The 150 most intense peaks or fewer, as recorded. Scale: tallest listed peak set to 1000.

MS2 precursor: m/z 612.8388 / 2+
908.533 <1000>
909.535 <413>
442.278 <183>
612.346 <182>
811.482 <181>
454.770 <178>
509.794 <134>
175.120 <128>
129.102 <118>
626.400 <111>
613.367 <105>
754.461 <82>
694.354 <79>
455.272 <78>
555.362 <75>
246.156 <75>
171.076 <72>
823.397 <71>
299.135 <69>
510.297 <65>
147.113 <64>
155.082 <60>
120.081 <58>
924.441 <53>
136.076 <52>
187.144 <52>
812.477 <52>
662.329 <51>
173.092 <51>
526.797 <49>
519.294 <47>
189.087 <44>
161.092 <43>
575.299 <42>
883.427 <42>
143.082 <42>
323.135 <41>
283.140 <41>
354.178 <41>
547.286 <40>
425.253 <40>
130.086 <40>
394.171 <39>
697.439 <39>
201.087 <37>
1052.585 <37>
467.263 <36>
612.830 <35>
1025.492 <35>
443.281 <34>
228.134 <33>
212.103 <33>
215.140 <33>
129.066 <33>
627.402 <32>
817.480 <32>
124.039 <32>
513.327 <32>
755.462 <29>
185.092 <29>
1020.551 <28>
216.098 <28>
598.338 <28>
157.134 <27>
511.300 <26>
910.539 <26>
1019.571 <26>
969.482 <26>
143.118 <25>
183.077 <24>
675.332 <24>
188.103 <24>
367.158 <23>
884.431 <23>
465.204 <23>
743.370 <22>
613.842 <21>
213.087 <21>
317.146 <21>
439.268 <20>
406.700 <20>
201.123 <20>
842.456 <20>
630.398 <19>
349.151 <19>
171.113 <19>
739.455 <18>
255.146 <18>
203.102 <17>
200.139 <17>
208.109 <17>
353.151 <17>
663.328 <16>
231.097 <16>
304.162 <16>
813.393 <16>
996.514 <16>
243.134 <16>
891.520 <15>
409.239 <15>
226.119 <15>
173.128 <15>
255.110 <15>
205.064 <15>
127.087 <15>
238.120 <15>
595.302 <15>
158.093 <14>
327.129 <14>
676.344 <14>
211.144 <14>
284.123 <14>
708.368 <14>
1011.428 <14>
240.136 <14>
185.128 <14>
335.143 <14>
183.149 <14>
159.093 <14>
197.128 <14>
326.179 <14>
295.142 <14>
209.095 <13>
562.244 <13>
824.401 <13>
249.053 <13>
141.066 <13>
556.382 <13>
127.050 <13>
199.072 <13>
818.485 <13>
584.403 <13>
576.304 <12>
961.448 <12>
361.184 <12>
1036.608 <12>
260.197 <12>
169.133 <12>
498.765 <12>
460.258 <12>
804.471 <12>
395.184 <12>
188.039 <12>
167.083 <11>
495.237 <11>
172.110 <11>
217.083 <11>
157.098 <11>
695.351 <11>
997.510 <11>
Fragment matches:
175.120	y1+
442.278	y4+
555.362	y5+
626.400	y6+
697.439	y7+
754.461	y8+
811.482	y9+
908.533	y10+
454.770	y10++
189.087	b2+
317.146	b3+
158.093	y1-NH3+
425.253	y4-NH3+
1019.571	y11-NH3+
171.076	b2-H2O+
299.135	b3-H2O+
161.092	a2+
127.087	PG-CO internal
143.082	AA internal
143.118	GL-CO internal
155.082	PG internal
157.134	AL-CO internal
171.113	GL internal
183.149	LP-CO internal
185.128	AL internal
188.103	SQ-CO internal
211.144	LP internal
212.103	PGG internal
216.098	SQ internal
226.119	QP internal
283.140	QPG internal
354.178	PGGAA internal
467.263	PGGAAL internal
443.281	y4+ 13C
455.272	y10++ 13C
627.402	y6+ 13C
755.462	y8+ 13C
909.535	y10+ 13C
910.539	y10+ 13C2
Peptide: TSQPGGAALPGLR [secure]
Modified residues: none
Calculated monoisotopic mass: 1223.6622 Da
Precursor error: +0.7 ppm
Bond coverage: 9 of 12
Order not shown by the fragments: T1-S2, P10-L12
Further peaks fit a co-eluting peptide: AGVLAHLEEER [z=2] - b2+ 129.066, b3+ 228.134, y2+ 304.162, y4+ 562.244, y5+ 675.332, y7+ 883.427, y8+ 996.514

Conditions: Conditions of this sample: strain: H9c2. Protein cleavage by trypsin. Spectra were acquired by HCD fragmentation.